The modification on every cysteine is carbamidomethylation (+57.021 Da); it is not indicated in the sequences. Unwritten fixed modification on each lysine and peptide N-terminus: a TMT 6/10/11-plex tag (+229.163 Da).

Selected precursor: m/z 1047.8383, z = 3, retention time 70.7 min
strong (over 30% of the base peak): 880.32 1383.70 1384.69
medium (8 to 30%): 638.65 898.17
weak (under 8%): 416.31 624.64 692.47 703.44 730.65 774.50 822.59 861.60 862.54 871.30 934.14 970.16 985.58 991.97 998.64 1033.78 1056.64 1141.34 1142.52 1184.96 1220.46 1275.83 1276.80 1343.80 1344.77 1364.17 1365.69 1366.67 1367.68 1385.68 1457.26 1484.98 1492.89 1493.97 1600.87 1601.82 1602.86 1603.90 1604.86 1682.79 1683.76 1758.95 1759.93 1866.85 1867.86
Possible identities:
* WSAEASGKPSPSDPGSGTATMMNSSSR, high
PTMs: only the fixed ones
Formula: C124[13C]8H211N35[15N]2O47S2
Calculated monoisotopic mass: 3140.4909 Da
Cleavages seen: 6 of 26
Protein: Transport and Golgi organization protein 1 homolog (MIA3, Q5JRA6)
Taxon: Homo sapiens
Order not shown by the fragments: S2-E4, S6-K8, P9-S10, P11-D13, P14-R27
Ion assignments:
| m/z | ion |
|---|---|
| 880.32 | b13²⁺ |
| 1383.70 | y14 |
| 1384.69 | y14 iso1 |
| 638.65 | b8²⁺ |
| 730.65 | b10²⁺ |
| 871.30 | b13-H2O²⁺ |
| 1366.67 | y14-NH3 |
| 1867.86 | y19 iso1 |
| 1220.46 | y23²⁺ |
| 1275.83 | b8 |
| 703.44 | b4 |
| 1866.85 | y19 |
| 774.50 | b5 |
| 1276.80 | b8 iso1 |
| 416.31 | b1 |
| 1683.76 | y17 iso1 |
| 1682.79 | y17 |
| 1367.68 | y14-NH3 iso1 |
| 1758.95 | b13 |
| 1759.93 | b13 iso1 |

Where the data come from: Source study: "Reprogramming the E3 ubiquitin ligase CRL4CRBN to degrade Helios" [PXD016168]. The sample material stems from Homo sapiens. Experimental condition: run type: fraction series; strain: Jurkat; material: cells; health: T-cell acute lymphoblastic leukemia cell line; time: 4 hours; tmt channels: vehicle (DMSO) x3, ALV1 1 µM, ALV2 1 µM; fraction: 15. The protease here was trypsin. Acquired on Orbitrap Fusion Lumos with CID. Fragments were measured at unit resolution, so match them within 0.5 m/z.